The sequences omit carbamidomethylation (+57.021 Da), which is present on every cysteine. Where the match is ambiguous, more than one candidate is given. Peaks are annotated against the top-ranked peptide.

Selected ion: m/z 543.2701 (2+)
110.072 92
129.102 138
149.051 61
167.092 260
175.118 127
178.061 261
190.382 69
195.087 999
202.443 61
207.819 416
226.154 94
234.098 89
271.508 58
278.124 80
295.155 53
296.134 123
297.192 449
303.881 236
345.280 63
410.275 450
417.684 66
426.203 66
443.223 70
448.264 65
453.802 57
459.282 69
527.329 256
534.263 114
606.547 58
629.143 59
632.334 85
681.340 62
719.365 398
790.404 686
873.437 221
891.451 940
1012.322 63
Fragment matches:
mz,ion
175.12,y1
632.33,y6
719.37,y7
790.40,y8
891.45,y9
195.09,b2
296.13,b3
443.22,y4-NH3
873.44,y9-H2O
278.12,b3-H2O
167.09,a2
534.26,precursor-H2O^2+
110.07,immonium H
Call: GHTASTAPSTR (confident)
Modifications: none; Chemical formula: C43H72N16O17; Theoretical neutral mass: 1084.5261 Da; Precursor mass error: -0.4 ppm; Cleavages seen: 5 of 10; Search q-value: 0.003; Residues whose order the peaks leave open: G1-H2, T6-T10

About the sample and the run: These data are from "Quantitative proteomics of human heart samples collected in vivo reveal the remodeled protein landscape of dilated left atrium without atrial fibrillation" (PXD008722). The material is from Homo sapiens. Digestion: trypsin. Fragmentation was carried out by HCD, with Q Exactive as the instrument.